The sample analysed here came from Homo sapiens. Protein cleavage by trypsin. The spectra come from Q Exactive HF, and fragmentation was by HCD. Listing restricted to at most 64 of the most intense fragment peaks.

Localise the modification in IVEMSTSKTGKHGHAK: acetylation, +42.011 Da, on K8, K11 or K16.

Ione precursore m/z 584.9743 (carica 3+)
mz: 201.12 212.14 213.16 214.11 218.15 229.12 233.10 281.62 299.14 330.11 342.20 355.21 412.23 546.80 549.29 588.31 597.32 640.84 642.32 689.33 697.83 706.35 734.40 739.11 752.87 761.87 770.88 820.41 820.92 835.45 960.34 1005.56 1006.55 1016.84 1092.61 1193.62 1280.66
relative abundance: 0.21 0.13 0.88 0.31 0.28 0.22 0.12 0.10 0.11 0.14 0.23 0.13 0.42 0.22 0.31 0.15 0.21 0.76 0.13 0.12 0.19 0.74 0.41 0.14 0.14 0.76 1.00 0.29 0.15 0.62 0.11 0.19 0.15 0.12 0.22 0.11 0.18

The modification must be on K8, not on K11, to fit y7 at 734.40 and y8 at 835.45. K8 accounts for y4 at 412.23, y7 at 734.40 and y8 at 835.45, which K16 cannot do. The site is K8, that is, IVEMSTSK(ac)TGKHGHAK.

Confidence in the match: 0.99
Annotation:
y2-NH3: 201.12
b2: 213.16
y2: 218.15
internal VE: 229.12
b3: 342.20
y3: 355.21
y4: 412.23
y10++: 546.80
y5: 549.29
y11-H2O++: 588.31
y11++: 597.32
y12++: 640.84
y13-NH3++: 697.83
y13++: 706.35
y7: 734.40
y14-H2O++: 761.87
y14++: 770.88
y15++: 820.41
y8: 835.45
y9: 1005.56
y10: 1092.61
y11: 1193.62
y12: 1280.66